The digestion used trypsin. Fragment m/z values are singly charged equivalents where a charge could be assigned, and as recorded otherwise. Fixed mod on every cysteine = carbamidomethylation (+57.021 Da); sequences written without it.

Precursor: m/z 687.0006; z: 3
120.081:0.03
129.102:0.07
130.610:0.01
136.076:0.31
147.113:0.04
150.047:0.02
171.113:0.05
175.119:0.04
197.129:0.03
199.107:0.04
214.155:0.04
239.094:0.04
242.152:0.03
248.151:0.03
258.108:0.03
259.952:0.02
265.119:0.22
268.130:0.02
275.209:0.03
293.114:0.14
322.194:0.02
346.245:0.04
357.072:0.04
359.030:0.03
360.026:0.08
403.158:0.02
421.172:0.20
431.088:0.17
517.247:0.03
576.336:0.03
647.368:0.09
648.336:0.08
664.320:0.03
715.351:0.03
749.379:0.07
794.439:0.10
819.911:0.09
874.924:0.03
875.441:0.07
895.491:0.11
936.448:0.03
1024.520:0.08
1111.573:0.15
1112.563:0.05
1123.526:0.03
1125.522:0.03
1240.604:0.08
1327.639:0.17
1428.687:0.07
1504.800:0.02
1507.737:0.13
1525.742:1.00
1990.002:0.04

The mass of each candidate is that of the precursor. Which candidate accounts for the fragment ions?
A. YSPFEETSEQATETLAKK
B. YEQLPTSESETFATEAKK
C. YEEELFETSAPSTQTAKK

Answer: B

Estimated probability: 99%
Marked peaks: 120.081 is imm F; 129.102 is y1-H2O; 136.076 is imm Y; 147.113 is y1; 171.113 is internal PT-CO; 199.107 is internal PT; 214.155 is internal QL-CO; 242.152 is internal QL; 258.108 is internal EQ; 265.119 is a2; 275.209 is y2; 293.114 is b2; 346.245 is y3; 403.158 is b3-H2O; 421.172 is b3; 576.336 is y5; 647.368 is y6; 664.320 is y12^2; 794.439 is y7; 819.911 is y15^2; 875.441 is y16-NH3^2; 895.491 is y8; 1024.520 is y9; 1111.573 is y10; 1240.604 is y11; 1327.639 is y12; 1428.687 is y13; 1507.737 is y14-H2O; 1525.742 is y14